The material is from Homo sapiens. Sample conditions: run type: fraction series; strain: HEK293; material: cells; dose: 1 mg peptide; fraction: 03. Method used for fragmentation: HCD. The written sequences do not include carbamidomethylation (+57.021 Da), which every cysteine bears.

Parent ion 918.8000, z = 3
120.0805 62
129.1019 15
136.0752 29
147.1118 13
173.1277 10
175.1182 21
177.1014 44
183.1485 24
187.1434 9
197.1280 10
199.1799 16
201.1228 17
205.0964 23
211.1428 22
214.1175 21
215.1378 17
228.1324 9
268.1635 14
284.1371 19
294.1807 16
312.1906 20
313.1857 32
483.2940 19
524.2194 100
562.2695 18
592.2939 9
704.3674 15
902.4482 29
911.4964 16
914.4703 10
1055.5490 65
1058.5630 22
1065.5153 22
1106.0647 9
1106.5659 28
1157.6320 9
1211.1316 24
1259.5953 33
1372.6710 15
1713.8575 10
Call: GFEPLTPWILDLLGHYAVMNNPTR - 0.90
Formula: C128H192N32O34S; Calculated monoisotopic mass: 2753.3999 Da; Mass error: -7.9 ppm; Intensity explained: 57%; Backbone bonds with an ion: 10 of 23; Protein: Interleukin enhancer-binding factor 2 (ILF2, Q12905); Organism: Homo sapiens; Precursor neutral mass: 2753.378 Da; Order not fixed by the main ion series: G1-F2, P4-L5, P7-I9, L10-L12, G14-H15, A17-T23
Fragment assignments: F immonium (120.0805), Y immonium (136.0752), y1 (175.1182), a2 (177.1014), internal PL-CO (183.1485), internal LT-CO (187.1434), internal LT-H2O (197.1280), b2 (205.0964), internal PL (211.1428), internal LT (215.1378), internal PW (284.1371), internal PLT-H2O (294.1807), internal PLT (312.1906), y8 (902.4482), y18^2 (1055.5490), y9 (1065.5153), y19^2 (1106.0647), y21^2 (1211.1316), y11 (1259.5953), y12 (1372.6710), y15 (1713.8575)